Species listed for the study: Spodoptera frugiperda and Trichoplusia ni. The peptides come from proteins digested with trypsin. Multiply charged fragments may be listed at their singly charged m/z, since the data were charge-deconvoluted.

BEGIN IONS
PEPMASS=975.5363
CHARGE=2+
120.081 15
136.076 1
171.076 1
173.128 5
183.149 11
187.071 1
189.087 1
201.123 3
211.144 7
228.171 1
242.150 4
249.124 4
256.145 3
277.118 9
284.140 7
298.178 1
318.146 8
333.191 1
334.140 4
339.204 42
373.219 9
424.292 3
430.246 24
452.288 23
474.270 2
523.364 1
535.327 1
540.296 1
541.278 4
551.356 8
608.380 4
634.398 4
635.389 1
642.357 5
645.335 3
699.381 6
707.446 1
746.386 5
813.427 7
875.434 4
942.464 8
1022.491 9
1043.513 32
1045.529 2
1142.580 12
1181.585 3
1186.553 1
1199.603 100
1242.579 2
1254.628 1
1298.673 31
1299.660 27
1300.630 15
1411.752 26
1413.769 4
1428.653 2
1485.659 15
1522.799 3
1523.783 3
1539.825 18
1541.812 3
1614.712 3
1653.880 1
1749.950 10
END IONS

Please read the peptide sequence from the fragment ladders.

The 2+ precursor at m/z 975.5363 corresponds to a neutral mass of 1949.058 Da.

Here is the y series, read from the C-terminus and starting from water plus a proton (19.018):
y? 373.219: +354.201 = a gap of unknown composition
y? 474.270: +101.051 = T
y? 642.357: +168.087 = tentatively A + P, order unknown
y? 699.381: +57.024 = G
y? 813.427: +114.046 = N
y? 942.464: +129.037 = E
y? 1043.513: +101.049 = T
y? 1142.580: +99.067 = V
y? 1199.603: +57.023 = G
y? 1298.673: +99.070 = V
y? 1411.752: +113.079 = L/I
y? 1539.825: +128.073 = Q
y? 1749.950: +210.125 = tentatively L/I + P, order unknown
Between the last y ion and the whole peptide (MH+): 200.12 = tentatively L/I + S, or T + V, order unknown

Stepping through the b ions from the N-terminus, beginning from a proton (1.007):
b2 201.123: +200.116 = tentatively L/I + S, or T + V, order unknown
b3 298.178: +97.055 = P

Given the precursor mass, the b ion at 298.178 and the y ion at 1539.825 break bonds that are 113.07 apart: L/I

Together the steps give <200.116>PLQLVGVTENG<168.087>T<354.201>, with each open stretch written as its mass. Any L could be I.

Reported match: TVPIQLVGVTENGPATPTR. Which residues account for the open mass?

Gap 200.116 -> TV (200.116)
Gap 168.087 -> PA (168.090)
Gap 354.201 -> PTR (354.202)
Total: 1949.058 Da calculated, 1949.058 Da from the precursor.

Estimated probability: 99%
Annotation: 173.128 [a2] | 183.149 [int PI-CO] | 201.123 [b2] | 211.144 [int PI] | 242.150 [int IQ] | 298.178 [b3] | 339.204 [int PIQ] | 373.219 [y3] | 452.288 [int PIQL] | 474.270 [y4] | 551.356 [int PIQLV] | 608.380 [int PIQLVG] | 634.398 [b6-H2O] | 642.357 [y6] | 699.381 [y7] | 813.427 [y8] | 942.464 [y9] | 1043.513 [y10] | 1142.580 [y11] | 1181.585 [y12-H2O] | 1199.603 [y12] | 1298.673 [y13] | 1411.752 [y14] | 1522.799 [y15-NH3] | 1539.825 [y15] | 1749.950 [y17]